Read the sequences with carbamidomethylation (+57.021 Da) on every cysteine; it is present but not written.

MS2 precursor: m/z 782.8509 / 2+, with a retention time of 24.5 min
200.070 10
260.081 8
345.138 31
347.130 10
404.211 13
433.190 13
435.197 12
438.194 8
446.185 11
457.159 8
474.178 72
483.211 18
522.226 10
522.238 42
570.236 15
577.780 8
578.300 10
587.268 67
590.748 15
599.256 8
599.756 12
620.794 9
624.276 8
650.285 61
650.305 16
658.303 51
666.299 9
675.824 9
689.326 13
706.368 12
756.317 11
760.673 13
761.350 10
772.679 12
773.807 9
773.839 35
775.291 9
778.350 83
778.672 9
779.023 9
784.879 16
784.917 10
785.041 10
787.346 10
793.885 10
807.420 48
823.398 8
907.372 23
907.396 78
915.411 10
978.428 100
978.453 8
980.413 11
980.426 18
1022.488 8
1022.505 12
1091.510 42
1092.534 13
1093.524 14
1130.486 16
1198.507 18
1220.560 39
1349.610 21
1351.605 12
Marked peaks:
345.14	b3
435.20	y3
446.19	a4
457.16	b4-NH3
474.18	b4
522.24	y4
570.24	b5-NH3
587.27	b5
650.29	y5
658.30	b6
666.30	y11-H2O^2
773.84	p-H2O^2
778.35	y6
787.35	b7
907.40	y7
915.41	b8
978.43	y8
1091.51	y9
1130.49	b10
1220.56	y10
1349.61	y11
Candidate: SQEELAEQQSMER
Estimated probability: 0.99
Molecular formula: C61H101N19O27S; Taxon: Candidatus Lokiarchaeum; Neutral mass: 1563.687 Da

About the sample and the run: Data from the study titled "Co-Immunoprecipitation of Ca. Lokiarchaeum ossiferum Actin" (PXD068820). Derived from Candidatus Lokiarchaeum ossiferum. Experimental condition: material: formaldehyde-crosslinked cell lysate; treatment: anti-Lokiactin antibody pull-down; extract: immunoprecipitation, on-bead digest. For digestion, trypsin was used. What were the spectra measured on? timsTOF HT.